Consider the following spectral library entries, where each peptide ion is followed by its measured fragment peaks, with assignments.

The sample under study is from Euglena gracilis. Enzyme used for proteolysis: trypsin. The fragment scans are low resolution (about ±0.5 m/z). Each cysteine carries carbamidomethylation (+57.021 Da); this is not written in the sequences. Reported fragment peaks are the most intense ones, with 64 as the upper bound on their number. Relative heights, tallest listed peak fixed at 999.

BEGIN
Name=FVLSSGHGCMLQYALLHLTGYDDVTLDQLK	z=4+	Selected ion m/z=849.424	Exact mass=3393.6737
Peak	mass/charge	int	assignment
1	219.12	211	a2
2	247.11	91	b2
3	408.72	75	y7^2
4	503.25	339	y4
5	538.71	77	b10^2
6	552.17	60
7	595.25	109	b11^2
8	616.34	399	y5
9	617.35	58	y5 M+1
10	659.29	211	b12^2
11	659.79	181
12	660.29	123
13	717.40	880	y6
14	718.40	320	y6 M+1
15	740.82	85	b13^2 or y13^2
16	741.32	113
17	777.85	61
18	845.16	142	precursor-18^4
19	845.41	198
20	845.66	71
21	845.91	63
22	861.06	82
23	865.94	70	y15^2
24	894.09	86
25	927.10	175
26	931.50	127	y8
27	931.51	63
28	958.00	101	y17^2 or b17^2
29	958.50	142
30	959.00	61
31	1012.48	255	y27^3
32	1012.81	247
33	1013.15	253
34	1013.48	123
35	1013.81	78
36	1039.54	216	y18^2
37	1040.04	119
38	1040.53	189
39	1040.55	61
40	1046.52	81	y9
41	1050.18	569
42	1050.51	880	y28^3
43	1050.85	999
44	1051.18	860
45	1051.51	331
46	1065.03	111	b19^2
47	1065.53	86
48	1066.03	80
49	1083.53	73
50	1083.87	77
51	1093.54	92
52	1094.04	107	b20^2
53	1094.54	57
54	1095.57	83
55	1104.07	195	y19^2
56	1104.58	79
57	1105.10	58
58	1175.08	80	b21^2
59	1176.08	72
60	1190.55	56
61	1290.11	79	b23^2
62	1290.61	271
63	1291.11	277
64	1292.12	105
END
ID confidence: confident